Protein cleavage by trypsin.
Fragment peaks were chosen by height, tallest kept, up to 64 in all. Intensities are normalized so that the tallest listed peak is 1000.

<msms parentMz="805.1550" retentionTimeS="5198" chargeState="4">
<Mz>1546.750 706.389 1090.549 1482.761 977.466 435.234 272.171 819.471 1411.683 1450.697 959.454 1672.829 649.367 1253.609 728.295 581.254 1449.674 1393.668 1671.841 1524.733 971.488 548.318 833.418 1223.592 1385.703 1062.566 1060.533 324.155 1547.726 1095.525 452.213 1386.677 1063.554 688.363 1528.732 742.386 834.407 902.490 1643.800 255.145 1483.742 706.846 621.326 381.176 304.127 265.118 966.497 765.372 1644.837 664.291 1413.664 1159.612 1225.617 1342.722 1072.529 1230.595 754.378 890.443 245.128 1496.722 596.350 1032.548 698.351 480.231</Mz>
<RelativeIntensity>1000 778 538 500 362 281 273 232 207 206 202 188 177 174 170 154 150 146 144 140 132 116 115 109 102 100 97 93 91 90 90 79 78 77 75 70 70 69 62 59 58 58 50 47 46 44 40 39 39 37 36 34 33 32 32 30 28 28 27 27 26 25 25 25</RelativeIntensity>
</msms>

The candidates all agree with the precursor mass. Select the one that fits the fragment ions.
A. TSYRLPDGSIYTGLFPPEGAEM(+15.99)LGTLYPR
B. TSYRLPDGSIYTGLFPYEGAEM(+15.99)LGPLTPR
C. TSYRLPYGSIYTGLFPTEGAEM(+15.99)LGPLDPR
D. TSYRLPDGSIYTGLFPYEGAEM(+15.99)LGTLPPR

A
The b and y ion matches total 17 for A, 11 for B, 2 for C and 11 for D.

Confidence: 0.99
Annotation: y2 (272.17) | y3 (435.23) | y4 (548.32) | y5 (649.37) | y6 (706.39) | y7 (819.47) | y8 (966.50) | y11 (1223.59) | y14 (1546.75) | b5 (621.33) | b7 (833.42) | b8 (890.44) | b9 (977.47) | b10 (1090.55) | b11 (1253.61) | b13 (1411.68) | b15 (1671.84) | y2-NH3 (255.15) | y11-CH4SO (1159.61) | y13-CH4SO (1385.70) | y14-CH4SO (1482.76) | y14-H2O (1528.73) | y14-NH3(2+) (765.37) | b9-H2O (959.45) | b9-H2O(2+) (480.23) | b10-H2O (1072.53) | b13-H2O (1393.67) | b14-NH3(2+) (754.38) | a3 (324.16) | a11 (1225.62) | int FP (245.13) | int YT (265.12) | int PPEG (381.18) | int PPEGA (452.21) | int PPEGAE (581.25)